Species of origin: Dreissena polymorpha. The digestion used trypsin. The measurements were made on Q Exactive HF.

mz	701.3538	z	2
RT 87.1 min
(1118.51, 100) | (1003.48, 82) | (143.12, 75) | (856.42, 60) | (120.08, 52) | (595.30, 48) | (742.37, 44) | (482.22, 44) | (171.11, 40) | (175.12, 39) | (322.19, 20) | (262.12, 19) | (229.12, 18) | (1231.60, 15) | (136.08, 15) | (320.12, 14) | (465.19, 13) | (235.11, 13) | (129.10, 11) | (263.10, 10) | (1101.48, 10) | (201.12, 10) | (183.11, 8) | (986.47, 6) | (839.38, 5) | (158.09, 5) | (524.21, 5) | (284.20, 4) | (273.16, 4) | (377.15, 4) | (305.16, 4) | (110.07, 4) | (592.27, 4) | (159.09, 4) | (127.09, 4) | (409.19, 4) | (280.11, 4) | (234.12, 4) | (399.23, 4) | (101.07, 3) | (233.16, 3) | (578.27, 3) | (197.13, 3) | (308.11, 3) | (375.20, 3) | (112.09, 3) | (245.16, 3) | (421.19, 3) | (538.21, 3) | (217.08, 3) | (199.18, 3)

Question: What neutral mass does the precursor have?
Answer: That works out to 1400.693 Da: (m/z − 1.00728) × 2.

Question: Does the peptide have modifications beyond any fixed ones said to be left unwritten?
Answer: Yes. To report: carbamidomethylation on C9.

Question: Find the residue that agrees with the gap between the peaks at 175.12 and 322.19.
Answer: The two peaks differ by 147.07; this matches phenylalanine (F), residue mass 147.07.

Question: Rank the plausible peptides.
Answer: GLIDFNFLC(+57.02)FR (prob. 0.99)

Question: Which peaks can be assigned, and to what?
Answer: Imm-R-NH3 (112.09) | Imm-F (120.08) | a2 (143.12) | y1-NH3 (158.09) | b2 (171.11) | y1 (175.12) | internal ID-CO (201.12) | internal ID (229.12) | internal FN-CO (234.12) | internal DF-CO (235.11) | internal FN (262.12) | internal DF (263.10) | internal C(+57.02)F-CO (280.11) | b3 (284.20) | y2-NH3 (305.16) | internal C(+57.02)F (308.11) | y2 (322.19) | internal DFN (377.15) | b4 (399.23) | internal FNF (409.19) | internal FLC(+57.02) (421.19) | y3-NH3 (465.19) | y3 (482.22) | internal DFNF (524.21) | y4-NH3 (578.27) | y4 (595.30) | y5 (742.37) | y6-NH3 (839.38) | y6 (856.42) | y7-NH3 (986.47) | y7 (1003.48) | y8-NH3 (1101.48) | y8 (1118.51) | y9 (1231.60)

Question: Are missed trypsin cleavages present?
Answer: Missed cleavages: none.